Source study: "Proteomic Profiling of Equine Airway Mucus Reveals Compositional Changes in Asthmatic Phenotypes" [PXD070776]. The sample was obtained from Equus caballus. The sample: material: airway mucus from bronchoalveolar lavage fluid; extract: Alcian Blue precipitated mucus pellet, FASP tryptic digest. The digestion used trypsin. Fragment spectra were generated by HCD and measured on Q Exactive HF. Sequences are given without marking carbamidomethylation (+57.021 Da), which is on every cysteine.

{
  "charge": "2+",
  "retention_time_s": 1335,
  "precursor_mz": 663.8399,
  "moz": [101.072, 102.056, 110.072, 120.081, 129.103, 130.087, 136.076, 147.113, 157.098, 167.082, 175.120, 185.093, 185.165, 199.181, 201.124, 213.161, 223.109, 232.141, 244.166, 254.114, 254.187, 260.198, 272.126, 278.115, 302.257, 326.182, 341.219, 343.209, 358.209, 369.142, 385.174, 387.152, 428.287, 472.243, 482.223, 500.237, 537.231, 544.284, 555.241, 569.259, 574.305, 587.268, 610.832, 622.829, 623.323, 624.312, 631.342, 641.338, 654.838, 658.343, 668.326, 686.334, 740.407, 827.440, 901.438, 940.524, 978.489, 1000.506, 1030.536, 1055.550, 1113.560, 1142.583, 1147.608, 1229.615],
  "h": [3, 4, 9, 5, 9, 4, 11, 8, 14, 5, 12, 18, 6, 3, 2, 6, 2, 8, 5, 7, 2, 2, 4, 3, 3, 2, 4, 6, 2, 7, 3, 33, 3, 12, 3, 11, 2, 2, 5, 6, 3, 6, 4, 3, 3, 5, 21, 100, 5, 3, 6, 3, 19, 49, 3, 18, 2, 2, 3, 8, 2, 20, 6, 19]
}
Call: PSSDLSVPSNPAR
P(correct): 99%
PTMs: none
Elemental formula: C55H91N17O21
Taxon: Equus caballus
Assignments: y1 = 175.120; y3 = 343.209; y5 = 544.284; y6 = 641.338; y7 = 740.407; y8 = 827.440; y9 = 940.524; y10 = 1055.550; y11 = 1142.583; y12 = 1229.615; b2 = 185.093; b3 = 272.126; b4 = 387.152; b5 = 500.237; b6 = 587.268; b7 = 686.334; y3-NH3 = 326.182; y6-H2O = 623.323; y6-NH3 = 624.312; b2-H2O = 167.082; b3-H2O = 254.114; b4-H2O = 369.142; b5-H2O = 482.223; b6-H2O = 569.259; b7-H2O = 668.326; a2 = 157.098; a5 = 472.243; a7 = 658.343; prec-H2O^2+ = 654.838; int LS = 201.124